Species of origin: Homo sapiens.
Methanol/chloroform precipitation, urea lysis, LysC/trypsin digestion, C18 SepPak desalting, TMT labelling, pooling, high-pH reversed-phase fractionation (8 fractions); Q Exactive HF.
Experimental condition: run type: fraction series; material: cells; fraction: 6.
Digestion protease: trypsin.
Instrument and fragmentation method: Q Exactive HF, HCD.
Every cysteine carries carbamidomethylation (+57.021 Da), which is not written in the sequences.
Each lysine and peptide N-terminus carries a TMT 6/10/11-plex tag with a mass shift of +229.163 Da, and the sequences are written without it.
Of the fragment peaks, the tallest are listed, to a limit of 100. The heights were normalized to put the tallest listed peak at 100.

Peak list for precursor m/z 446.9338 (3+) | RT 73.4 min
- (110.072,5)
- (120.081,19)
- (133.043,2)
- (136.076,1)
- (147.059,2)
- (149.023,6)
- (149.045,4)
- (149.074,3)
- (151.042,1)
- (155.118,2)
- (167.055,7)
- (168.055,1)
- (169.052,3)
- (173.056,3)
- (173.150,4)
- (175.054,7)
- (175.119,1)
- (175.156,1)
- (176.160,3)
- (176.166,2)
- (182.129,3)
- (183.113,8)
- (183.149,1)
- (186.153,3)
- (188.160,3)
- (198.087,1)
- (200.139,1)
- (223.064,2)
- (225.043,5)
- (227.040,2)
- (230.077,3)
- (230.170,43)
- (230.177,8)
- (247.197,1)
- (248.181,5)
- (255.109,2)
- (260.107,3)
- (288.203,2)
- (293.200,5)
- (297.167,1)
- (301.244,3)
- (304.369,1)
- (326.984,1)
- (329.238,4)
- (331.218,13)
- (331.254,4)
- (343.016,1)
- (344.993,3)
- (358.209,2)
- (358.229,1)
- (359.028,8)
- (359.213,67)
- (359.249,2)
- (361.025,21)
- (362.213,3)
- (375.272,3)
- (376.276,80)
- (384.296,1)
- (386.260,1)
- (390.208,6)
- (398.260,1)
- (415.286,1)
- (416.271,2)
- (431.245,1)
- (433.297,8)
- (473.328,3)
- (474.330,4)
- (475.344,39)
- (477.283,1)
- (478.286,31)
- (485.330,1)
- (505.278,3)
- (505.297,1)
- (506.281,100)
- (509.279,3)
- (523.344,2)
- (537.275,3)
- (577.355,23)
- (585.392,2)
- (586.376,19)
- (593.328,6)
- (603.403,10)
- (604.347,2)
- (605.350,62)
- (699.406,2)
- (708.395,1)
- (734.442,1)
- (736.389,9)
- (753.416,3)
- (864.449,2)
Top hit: EFVMQVK
Probability correct: 0.99
Modified residues: only the fixed ones
Molecular formula: C56[13C]8H105N11[15N]2O15S
Theoretical neutral mass: 1337.7783 Da
Error: +1.0 ppm
Share of listed intensity explained: 70%
Bonds covered: 6 of 6
Measured neutral mass: 1337.780 Da
Residues whose order the peaks leave open: none
Fragment ions:
  376.28 y1
  475.34 y2
  603.40 y3
  734.44 y4
  359.21 b1
  506.28 b2
  605.35 b3
  736.39 b4
  864.45 b5
  359.25 y1-NH3
  585.39 y3-H2O
  586.38 y3-NH3
  331.22 a1
  478.29 a2
  577.36 a3
  708.40 a4
  260.11 int(MQ)
  120.08 imm F
  230.17 tag ion